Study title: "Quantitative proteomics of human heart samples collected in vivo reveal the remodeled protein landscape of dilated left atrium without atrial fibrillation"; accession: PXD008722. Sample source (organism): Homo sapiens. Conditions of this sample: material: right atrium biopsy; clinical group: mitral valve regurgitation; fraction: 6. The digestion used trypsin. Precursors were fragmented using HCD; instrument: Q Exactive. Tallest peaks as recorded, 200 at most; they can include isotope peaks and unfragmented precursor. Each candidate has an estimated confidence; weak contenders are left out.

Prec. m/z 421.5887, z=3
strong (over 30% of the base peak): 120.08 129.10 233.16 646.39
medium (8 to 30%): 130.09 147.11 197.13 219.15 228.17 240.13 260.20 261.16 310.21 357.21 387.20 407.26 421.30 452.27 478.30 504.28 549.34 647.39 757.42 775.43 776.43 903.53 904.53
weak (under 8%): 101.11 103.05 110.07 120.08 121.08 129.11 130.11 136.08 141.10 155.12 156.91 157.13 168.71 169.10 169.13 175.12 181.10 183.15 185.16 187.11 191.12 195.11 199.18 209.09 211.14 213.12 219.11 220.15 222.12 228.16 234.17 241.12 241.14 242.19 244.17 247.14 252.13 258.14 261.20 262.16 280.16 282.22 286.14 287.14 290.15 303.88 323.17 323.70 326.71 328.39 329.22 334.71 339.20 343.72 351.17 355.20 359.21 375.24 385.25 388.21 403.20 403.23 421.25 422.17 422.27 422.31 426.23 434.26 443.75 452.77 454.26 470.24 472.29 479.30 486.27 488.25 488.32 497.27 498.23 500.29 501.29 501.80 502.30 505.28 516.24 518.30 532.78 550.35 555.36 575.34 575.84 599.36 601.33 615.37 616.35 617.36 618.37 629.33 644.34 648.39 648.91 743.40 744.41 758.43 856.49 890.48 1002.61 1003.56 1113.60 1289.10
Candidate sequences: {"LFVKEPAAFLK": "99%"}
PTMs: none | Molecular formula: C63H99N13O14 | Monoisotopic mass: 1261.7434 Da | Mass error: +0.7 ppm | Share of listed intensity explained: 82% | Cleavages seen: 10 of 10 | Species: Homo sapiens | Neutral mass: 1261.744 Da | Order not shown by the fragments: none
Peak identities: 120.08 is Imm-F, 129.10 is y1-H2O, 646.39 is y6, 233.16 is a2, 219.15 is internal-FV-CO, 147.11 is y1, 775.43 is y7, 903.53 is y8, 478.30 is y4, 757.42 is y7-H2O, 240.13 is internal-PAA, 647.39 is y6 iso1, 260.20 is y2, 261.16 is b2, 228.17 is internal-VK, 130.09 is y1-NH3, 452.27 is y8^2+, 387.20 is internal-PAAF, 407.26 is y3, 776.43 is y7 iso1, 904.53 is y8 iso1, 357.21 is internal-VKE, 504.28 is internal-FVKE, 549.34 is y5, 500.29 is internal-PAAFL, 758.43 is y7-H2O iso1, 121.08 is Imm-F iso1, 617.36 is b5, 323.70 is y6^2+, 219.11 is internal-AF, 247.14 is internal-FV, 258.14 is internal-KE, 290.15 is internal-AAF, 191.12 is internal-AF-CO, 339.20 is internal-VKE-H2O, 575.34 is y10^2+, 234.17 is a2 iso1, 452.77 is y8^2+ iso1, 443.75 is y8-NH3^2+, 454.26 is internal-VKEP, 130.11 is y1-H2O iso1, 169.10 is internal-PA, 575.84 is y10^2+ iso1, 220.15 is internal-FV-CO iso1, 479.30 is y4 iso1, 550.35 is y5 iso1, 375.24 is internal-FVK, 501.80 is y9^2+, 242.19 is y2-H2O, 505.28 is internal-FVKE iso1, 388.21 is internal-PAAF iso1, 501.29 is internal-PAAFL iso1, 648.39 is y6 iso2, 502.30 is y9^2+ iso1, 141.10 is internal-PA-CO, 241.14 is internal-PAA iso1, 618.37 is b5 iso1, 261.20 is y2 iso1, 599.36 is b5-H2O, 1003.56 is b9, 488.32 is b4, 101.11 is Imm-K, 856.49 is b8, 426.23 is internal-KEPA, 355.20 is internal-KEP, 262.16 is b2 iso1